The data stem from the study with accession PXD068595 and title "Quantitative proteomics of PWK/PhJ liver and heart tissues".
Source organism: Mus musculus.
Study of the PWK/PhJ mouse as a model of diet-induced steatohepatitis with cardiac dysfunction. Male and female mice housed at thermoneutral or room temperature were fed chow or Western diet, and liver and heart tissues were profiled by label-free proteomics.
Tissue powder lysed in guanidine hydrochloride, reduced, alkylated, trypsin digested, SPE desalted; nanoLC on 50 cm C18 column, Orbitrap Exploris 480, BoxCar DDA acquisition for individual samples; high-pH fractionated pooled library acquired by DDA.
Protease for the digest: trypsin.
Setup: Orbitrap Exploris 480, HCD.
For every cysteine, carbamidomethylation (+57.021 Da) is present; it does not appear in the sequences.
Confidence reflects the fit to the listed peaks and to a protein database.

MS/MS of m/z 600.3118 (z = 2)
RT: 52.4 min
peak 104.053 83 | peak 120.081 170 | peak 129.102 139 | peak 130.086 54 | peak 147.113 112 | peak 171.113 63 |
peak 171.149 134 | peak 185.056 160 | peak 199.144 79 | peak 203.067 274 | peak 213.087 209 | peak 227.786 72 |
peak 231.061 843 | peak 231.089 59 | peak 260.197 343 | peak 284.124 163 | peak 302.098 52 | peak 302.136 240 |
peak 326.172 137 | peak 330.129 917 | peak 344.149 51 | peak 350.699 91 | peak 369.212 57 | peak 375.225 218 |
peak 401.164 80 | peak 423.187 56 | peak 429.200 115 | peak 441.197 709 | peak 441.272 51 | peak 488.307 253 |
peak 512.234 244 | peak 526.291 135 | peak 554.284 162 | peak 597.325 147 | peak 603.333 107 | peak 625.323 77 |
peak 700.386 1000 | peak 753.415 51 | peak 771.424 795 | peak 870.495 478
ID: DDVVAPDLDLK, 0.99
Elemental formula: C52H86N12O20; Mass error: +0.8 ppm; Explained intensity: 84%; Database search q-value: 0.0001; Taxon: Mus musculus; Order not fixed by the main ion series: none
Fragment matches:
peak 104.053 83 [?] | peak 120.081 170 [?] | peak 129.102 139 [y(1)-H2O] | peak 130.086 54 [y(1)-NH3] | peak 147.113 112 [y(1)] | peak 171.113 63 [int(VA)] |
peak 171.149 134 [int(VV-CO)] | peak 185.056 160 [?] | peak 199.144 79 [int(VV)] | peak 203.067 274 [a(2)] | peak 213.087 209 [int(PD)] | peak 227.786 72 [?] |
peak 231.061 843 [b(2)] | peak 231.089 59 [?] | peak 260.197 343 [y(2)] | peak 284.124 163 [int(APD)] | peak 302.098 52 [?] | peak 302.136 240 [a(3)] |
peak 326.172 137 [int(PDL)] | peak 330.129 917 [b(3)] | peak 344.149 51 [?] | peak 350.699 91 [y(6)(2+)] | peak 369.212 57 [?] | peak 375.225 218 [y(3)] |
peak 401.164 80 [?] | peak 423.187 56 [?] | peak 429.200 115 [b(4)] | peak 441.197 709 [int(PDLD)] | peak 441.272 51 [?] | peak 488.307 253 [y(4)] |
peak 512.234 244 [?] | peak 526.291 135 [?] | peak 554.284 162 [int(PDLDL)] | peak 597.325 147 [?] | peak 603.333 107 [y(5)] | peak 625.323 77 [?] |
peak 700.386 1000 [y(6)] | peak 753.415 51 [y(7)-H2O] | peak 771.424 795 [y(7)] | peak 870.495 478 [y(8)]